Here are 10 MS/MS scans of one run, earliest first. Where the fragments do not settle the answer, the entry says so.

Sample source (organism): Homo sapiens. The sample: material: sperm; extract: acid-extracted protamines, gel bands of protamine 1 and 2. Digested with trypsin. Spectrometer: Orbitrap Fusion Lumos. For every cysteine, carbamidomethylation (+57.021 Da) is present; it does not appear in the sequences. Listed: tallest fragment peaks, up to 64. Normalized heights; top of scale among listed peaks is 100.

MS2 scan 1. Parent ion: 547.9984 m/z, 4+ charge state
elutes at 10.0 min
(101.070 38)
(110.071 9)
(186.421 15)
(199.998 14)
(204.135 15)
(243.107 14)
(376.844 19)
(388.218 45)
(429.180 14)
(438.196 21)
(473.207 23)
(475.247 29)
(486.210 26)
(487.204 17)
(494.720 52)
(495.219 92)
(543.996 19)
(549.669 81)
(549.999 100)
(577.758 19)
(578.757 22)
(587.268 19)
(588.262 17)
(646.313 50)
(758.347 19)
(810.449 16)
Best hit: GGQAHHGTQNPSQDQGNSPSGK
Match confidence: 90%
Other contenders: nothing close
Peak assignments: y2 at 204.135 | y4 at 388.218 | y5 at 475.247 | y7 at 646.313 | b3 at 243.107 | b6 at 588.262 | b10^2 at 494.720 | b9-NH3^2 at 429.180 | b10-NH3^2 at 486.210 | b12-H2O^2 at 577.758 | Imm-Q at 101.070 | Imm-H at 110.071

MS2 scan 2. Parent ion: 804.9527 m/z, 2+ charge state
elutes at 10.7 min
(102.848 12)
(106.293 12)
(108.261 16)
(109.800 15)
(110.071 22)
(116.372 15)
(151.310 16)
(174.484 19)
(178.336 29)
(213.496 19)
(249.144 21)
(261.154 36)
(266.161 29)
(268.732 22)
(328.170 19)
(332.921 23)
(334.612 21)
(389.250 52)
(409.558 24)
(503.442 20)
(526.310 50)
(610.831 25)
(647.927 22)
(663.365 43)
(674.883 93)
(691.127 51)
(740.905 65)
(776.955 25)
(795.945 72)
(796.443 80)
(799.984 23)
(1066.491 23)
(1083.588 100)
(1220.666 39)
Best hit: GHFHRVVIHHKGGK
Match confidence: 90%
Other contenders: nothing close
Peak assignments: y3 at 261.154 | y4 at 389.250 | y5 at 526.310 | y6 at 663.365 | b9 at 1083.588 | b10 at 1220.666 | b10^2 at 610.831 | b11^2 at 674.883 | prec-H2O^2 at 795.945 | prec-NH3^2 at 796.443 | int. HK at 266.161 | Imm-H at 110.071

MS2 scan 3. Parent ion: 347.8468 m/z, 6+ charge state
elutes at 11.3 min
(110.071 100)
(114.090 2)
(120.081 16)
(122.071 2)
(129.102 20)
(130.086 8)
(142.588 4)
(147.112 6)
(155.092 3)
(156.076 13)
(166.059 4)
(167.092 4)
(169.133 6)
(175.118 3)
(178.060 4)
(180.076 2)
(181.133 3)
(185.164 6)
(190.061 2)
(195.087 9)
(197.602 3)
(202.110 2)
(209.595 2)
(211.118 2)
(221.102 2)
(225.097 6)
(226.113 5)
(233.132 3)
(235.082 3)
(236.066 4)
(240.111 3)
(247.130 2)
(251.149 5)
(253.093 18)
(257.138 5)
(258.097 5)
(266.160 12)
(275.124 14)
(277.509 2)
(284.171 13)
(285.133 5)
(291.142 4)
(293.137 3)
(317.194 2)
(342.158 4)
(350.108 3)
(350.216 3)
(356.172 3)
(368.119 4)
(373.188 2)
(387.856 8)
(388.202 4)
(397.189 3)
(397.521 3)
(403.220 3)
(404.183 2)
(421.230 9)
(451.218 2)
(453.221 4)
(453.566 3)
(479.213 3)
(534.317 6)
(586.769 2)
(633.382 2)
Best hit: DHDKSKGHFHM[+15.9949]IVIHHK
Match confidence: 99%
Other contenders: nothing close
Peak assignments: y1 at 147.112 | y2 at 284.171 | y2^2 at 142.588 | y3 at 421.230 | y3^2 at 211.118 | y4 at 534.317 | y5 at 633.382 | y5^2 at 317.194 | b2 at 253.093 | b3 at 368.119 | b5^3 at 195.087 | b6^2 at 356.172 | b8^2 at 453.221 | b10^3 at 397.189 | y1-H2O at 129.102 | y1-NH3 at 130.086 | y2-H2O at 266.160 | y3-H2O at 403.220 | b2-H2O at 235.082 | b3-H2O at 350.108 | b10-NH3^2 at 586.769 | a2 at 225.097 | int. HH-CO at 247.130 | int. IH at 251.149 | int. HF-CO at 257.138 | int. HH at 275.124 | int. HF at 285.133 | int. GHF at 342.158 | int. VIH at 350.216 | int. GHFH at 479.213 | Imm-H at 110.071 | Imm-F at 120.081 | b10^3 iso1 at 397.521

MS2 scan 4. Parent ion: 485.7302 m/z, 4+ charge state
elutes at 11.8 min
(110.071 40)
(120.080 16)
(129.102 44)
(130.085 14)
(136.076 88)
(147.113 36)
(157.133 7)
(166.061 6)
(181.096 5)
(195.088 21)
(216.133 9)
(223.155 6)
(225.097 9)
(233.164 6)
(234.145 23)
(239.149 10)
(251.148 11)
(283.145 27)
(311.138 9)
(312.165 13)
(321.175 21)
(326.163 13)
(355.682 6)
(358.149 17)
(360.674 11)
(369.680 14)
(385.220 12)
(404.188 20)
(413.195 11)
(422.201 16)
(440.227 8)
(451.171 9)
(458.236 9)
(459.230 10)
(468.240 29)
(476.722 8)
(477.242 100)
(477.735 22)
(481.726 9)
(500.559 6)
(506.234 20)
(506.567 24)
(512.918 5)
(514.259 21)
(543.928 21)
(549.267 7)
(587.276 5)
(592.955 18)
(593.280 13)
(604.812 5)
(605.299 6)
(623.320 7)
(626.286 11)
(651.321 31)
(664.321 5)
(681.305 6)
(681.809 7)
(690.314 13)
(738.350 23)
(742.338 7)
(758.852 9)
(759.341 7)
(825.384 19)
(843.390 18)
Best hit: no reliable match

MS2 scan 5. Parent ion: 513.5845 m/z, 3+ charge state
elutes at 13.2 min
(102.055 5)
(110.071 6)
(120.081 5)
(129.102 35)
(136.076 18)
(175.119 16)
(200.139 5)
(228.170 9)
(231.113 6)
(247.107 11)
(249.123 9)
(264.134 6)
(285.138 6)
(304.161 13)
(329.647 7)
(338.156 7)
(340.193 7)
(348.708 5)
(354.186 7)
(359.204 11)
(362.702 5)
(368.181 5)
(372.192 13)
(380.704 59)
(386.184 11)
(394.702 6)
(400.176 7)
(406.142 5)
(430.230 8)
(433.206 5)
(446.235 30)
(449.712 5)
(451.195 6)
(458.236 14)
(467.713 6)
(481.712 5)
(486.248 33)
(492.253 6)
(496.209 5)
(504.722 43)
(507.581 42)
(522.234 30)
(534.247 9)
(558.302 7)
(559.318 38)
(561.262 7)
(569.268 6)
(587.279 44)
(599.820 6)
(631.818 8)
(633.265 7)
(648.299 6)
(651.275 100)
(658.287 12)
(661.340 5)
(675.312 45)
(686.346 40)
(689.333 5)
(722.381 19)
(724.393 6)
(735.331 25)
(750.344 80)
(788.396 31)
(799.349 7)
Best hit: EFM[+15.9949]KQHYLSPSR
Match confidence: 99%
Other contenders: nothing close
Peak assignments: y1 at 175.119 | y3 at 359.204 | y4 at 446.235 | y5 at 559.318 | y6 at 722.381 | y9^2 at 558.302 | y10^2 at 631.818 | y10-CH4SO^2 at 599.820 | b3-H2O at 406.142 | b6-H2O at 799.349 | b6-H2O^2 at 400.176 | b7-H2O^2 at 481.712 | a1 at 102.055 | a2 at 249.123 | prec-CH4SO^3 at 492.253 | prec-H2O^3 at 507.581 | Imm-H at 110.071 | Imm-F at 120.081 | Imm-Y at 136.076
Probably mixed in: VKEGM[+15.9949]NIVEAM[+15.9949]ER, charge 3, m/z 513.25; its peaks: b2 at 228.170 | y2 at 304.161 | y3 at 451.195 | y4 at 522.234 | y5 at 651.275 | b6 at 675.312 | y6 at 750.344 | b7 at 788.396

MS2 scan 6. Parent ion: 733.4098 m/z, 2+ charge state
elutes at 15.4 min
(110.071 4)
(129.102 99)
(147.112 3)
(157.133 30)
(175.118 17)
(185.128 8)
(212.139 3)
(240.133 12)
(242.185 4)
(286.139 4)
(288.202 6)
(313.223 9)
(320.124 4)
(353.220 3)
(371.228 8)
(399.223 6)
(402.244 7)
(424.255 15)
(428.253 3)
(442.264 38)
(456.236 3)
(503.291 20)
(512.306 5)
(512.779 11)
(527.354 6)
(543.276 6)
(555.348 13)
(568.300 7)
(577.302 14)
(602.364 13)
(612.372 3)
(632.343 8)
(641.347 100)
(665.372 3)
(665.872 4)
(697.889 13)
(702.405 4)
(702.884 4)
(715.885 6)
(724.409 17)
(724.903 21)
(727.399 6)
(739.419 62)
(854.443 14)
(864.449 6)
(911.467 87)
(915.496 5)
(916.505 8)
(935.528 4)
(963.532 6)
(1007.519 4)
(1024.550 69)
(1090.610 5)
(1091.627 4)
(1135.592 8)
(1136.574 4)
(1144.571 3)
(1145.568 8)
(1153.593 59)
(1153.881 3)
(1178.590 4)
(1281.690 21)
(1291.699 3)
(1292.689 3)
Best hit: AIKELGDHVTNLR
Match confidence: 99%
Other contenders: nothing close
Peak assignments: y1 at 175.118 | y2 at 288.202 | y3 at 402.244 | y4 at 503.291 | y5 at 602.364 | y6 at 739.419 | y7 at 854.443 | y8 at 911.467 | y8^2 at 456.236 | y9 at 1024.550 | y9^2 at 512.779 | y10 at 1153.593 | y10^2 at 577.302 | y11 at 1281.690 | y11^2 at 641.347 | y12^2 at 697.889 | b2 at 185.128 | b3 at 313.223 | b4 at 442.264 | b5 at 555.348 | b6 at 612.372 | b7 at 727.399 | b8 at 864.449 | b9 at 963.532 | b12 at 1291.699 | y9-NH3 at 1007.519 | y10-H2O at 1135.592 | y10-NH3 at 1136.574 | y10-H2O^2 at 568.300 | y11-H2O^2 at 632.343 | b4-H2O at 424.255 | a2 at 157.133 | a5 at 527.354 | a9 at 935.528 | prec-H2O^2 at 724.409 | int. IK at 242.185 | int. LGD at 286.139 | int. IKE-H2O at 353.220 | int. IKE at 371.228 | Imm-H at 110.071

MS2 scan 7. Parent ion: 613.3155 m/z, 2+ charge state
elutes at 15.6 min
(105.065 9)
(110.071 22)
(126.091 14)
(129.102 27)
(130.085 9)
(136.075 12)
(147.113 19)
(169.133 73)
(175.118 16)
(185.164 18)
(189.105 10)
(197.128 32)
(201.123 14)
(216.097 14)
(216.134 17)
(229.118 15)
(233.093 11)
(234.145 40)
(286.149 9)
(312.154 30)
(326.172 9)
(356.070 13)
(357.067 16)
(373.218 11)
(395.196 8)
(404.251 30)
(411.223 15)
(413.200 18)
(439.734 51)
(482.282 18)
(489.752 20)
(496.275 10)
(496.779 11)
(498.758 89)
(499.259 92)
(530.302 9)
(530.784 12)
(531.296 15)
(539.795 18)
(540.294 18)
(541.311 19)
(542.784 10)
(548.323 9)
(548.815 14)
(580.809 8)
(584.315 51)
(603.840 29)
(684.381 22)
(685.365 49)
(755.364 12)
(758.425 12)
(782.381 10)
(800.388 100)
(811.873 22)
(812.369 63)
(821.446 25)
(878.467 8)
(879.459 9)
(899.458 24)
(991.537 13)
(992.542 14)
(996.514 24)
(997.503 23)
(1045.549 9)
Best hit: unassigned

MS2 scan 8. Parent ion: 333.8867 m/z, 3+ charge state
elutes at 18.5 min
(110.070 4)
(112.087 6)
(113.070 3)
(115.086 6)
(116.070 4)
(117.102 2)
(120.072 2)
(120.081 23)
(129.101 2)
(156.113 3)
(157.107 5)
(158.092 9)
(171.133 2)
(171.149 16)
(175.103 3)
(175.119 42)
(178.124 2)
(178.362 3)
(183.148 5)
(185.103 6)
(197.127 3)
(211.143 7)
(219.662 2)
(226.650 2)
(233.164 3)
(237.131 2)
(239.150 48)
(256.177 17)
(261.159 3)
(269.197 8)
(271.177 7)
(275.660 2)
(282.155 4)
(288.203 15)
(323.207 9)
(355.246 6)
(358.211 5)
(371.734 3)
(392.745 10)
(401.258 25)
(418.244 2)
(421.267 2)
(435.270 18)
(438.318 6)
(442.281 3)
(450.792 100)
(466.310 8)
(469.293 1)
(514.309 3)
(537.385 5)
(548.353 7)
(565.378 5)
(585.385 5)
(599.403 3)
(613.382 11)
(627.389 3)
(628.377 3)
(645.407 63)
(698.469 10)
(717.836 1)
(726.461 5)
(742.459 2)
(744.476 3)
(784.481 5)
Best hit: VVRPLFLR
Match confidence: 99%
Other contenders: nothing close
Peak assignments: y1 at 175.119 | y2 at 288.203 | y3 at 435.270 | y4 at 548.353 | y5 at 645.407 | y5^2 at 323.207 | y6^2 at 401.258 | y7^2 at 450.792 | b3 at 355.246 | b3^2 at 178.124 | b4^2 at 226.650 | b5 at 565.378 | y1-H2O at 157.107 | y1-NH3 at 158.092 | y2-NH3 at 271.177 | y3-NH3 at 418.244 | y5-NH3 at 628.377 | y6-NH3 at 784.481 | y6-NH3^2 at 392.745 | y7-NH3^2 at 442.281 | a2 at 171.149 | a5 at 537.385 | int. PL-CO at 183.148 | int. PL at 211.143 | int. LF-CO at 233.164 | int. VR at 256.177 | int. LF at 261.159 | int. PLF at 358.211 | int. VRPL at 466.310 | int. RPLF at 514.309 | Imm-R-NH3 at 112.087 | Imm-F at 120.081

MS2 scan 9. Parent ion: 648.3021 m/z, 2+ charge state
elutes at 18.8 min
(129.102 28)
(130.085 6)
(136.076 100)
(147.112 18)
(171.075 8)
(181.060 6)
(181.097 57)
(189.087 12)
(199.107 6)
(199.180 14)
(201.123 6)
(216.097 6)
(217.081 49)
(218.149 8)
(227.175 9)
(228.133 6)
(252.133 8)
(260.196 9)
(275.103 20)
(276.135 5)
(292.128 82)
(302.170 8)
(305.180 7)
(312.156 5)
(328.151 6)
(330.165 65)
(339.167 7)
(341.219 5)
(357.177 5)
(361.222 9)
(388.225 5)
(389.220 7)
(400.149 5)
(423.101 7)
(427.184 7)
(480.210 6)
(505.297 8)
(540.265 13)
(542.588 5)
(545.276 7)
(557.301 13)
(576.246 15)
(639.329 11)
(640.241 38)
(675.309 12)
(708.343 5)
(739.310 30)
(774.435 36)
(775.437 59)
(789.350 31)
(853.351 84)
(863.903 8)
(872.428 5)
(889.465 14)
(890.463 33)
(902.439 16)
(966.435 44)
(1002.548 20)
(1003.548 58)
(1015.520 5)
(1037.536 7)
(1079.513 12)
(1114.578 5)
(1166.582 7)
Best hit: TDLLNVCM[+15.9949]DAK
Match confidence: 99%
Other contenders: nothing close
Peak assignments: y1 at 147.112 | y2 at 218.149 | y4 at 480.210 | y5 at 640.241 | y6 at 739.310 | y7 at 853.351 | y7^2 at 427.184 | y8 at 966.435 | y9 at 1079.513 | y9^2 at 540.265 | b2 at 217.081 | b3 at 330.165 | y1-H2O at 129.102 | y1-NH3 at 130.085 | y2-NH3 at 201.123 | y5-CH4SO at 576.246 | y6-CH4SO at 675.309 | y7-CH4SO at 789.350 | y8-CH4SO at 902.439 | y9-CH4SO at 1015.520 | b3-H2O at 312.156 | b6-NH3 at 639.329 | a2 at 189.087 | a3 at 302.170 | int. LLN at 341.219 | int. CM[+15.9949]D at 423.101

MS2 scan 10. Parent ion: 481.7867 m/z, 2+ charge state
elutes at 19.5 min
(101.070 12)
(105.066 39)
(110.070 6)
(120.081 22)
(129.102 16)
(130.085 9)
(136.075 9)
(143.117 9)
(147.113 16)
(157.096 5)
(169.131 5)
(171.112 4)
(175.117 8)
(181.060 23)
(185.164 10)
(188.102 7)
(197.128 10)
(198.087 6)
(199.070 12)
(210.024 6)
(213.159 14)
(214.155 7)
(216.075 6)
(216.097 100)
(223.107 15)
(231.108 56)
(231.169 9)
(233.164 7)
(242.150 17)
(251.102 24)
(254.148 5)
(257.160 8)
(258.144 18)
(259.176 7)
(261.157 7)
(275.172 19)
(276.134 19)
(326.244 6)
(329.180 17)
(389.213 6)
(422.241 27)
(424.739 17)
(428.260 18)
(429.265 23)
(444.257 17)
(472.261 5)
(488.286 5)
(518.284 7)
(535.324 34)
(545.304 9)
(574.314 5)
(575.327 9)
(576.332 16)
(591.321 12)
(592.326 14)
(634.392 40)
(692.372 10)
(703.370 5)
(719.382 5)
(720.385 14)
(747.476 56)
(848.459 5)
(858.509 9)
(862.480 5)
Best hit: SQIVLFQK
Match confidence: 99%
Other contenders: nothing close
Peak assignments: y1 at 147.113 | y2 at 275.172 | y3 at 422.241 | y4 at 535.324 | y5 at 634.392 | y6 at 747.476 | b2 at 216.097 | b3 at 329.180 | y1-H2O at 129.102 | y1-NH3 at 130.085 | y2-H2O at 257.160 | y2-NH3 at 258.144 | y7-NH3 at 858.509 | b2-H2O at 198.087 | b2-NH3 at 199.070 | a2 at 188.102 | int. IV-CO at 185.164 | int. IV at 213.159 | int. QI-CO at 214.155 | int. QI at 242.150 | int. FQ at 276.134 | int. IVL at 326.244 | int. VLFQ at 488.286 | Imm-Q at 101.070 | Imm-F at 120.081